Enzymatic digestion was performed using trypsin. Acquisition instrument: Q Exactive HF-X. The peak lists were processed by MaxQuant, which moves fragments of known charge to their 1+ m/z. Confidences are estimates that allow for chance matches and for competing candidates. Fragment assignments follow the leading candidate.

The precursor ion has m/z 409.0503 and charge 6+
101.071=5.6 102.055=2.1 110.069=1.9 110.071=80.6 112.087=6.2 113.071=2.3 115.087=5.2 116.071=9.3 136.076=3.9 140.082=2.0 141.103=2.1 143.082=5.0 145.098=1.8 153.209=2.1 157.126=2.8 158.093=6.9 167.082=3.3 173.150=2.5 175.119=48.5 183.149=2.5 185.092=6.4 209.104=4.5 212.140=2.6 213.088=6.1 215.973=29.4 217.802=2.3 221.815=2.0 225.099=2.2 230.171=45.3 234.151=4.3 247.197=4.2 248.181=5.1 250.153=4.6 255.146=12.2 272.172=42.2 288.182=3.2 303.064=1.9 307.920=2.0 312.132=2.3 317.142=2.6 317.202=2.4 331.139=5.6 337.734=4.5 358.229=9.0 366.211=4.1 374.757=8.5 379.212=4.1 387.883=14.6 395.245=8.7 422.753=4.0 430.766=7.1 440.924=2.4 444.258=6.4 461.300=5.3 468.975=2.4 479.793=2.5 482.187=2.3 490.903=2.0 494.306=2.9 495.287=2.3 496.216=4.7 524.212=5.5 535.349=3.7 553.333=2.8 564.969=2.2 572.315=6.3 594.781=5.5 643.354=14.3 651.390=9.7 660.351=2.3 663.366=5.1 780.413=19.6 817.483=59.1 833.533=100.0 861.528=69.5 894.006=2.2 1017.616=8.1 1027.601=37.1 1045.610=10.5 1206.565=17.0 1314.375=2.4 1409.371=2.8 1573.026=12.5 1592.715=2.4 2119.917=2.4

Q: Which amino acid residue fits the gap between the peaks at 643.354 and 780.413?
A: Between the peaks lies a gap of 137.059, matching histidine (H), for which the residue mass is 137.059.

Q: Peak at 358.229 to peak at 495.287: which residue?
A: A residue mass of 137.059, that of histidine (H), matches the observed gap of 137.058.

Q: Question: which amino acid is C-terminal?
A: Arginine [R].

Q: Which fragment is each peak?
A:
175.12,y1
272.17,y2
444.26,y4
572.32,y5
643.35,y6
780.41,y7
1206.57,y11
358.23,b1
495.29,b2
651.39,b3
217.80,b3+++
250.15,b4+++
861.53,b5
479.79,b6++
1045.61,b7
158.09,y1-NH3
255.15,y2-NH3
594.78,y11-H2O++
366.21,b4-NH3++
422.75,b5-NH3++
1027.60,b7-H2O
833.53,a5
1017.62,a7
167.08,int(PS-H2O)
185.09,int(PS)
209.10,int(HA)
213.09,int(PD)
225.10,int(SH)
312.13,int(SSH)
524.21,int(PDSSH)
101.07,Q immonium
110.07,H immonium
112.09,R-NH3 immonium
230.17,tag ion

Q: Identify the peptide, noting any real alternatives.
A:
#1 [TMT6plex]-QHRPLPSTPDSSHHAQATPR (0.99)

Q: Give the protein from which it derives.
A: Rho guanine nucleotide exchange factor 5 (ARHGEF5, Q12774), residues 787 to 806.

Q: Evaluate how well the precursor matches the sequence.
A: Calculated m/z 409.0502 implies an error of +0.3 ppm.

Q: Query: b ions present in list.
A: b1, b2, b3, b4, b5, b6 and b7.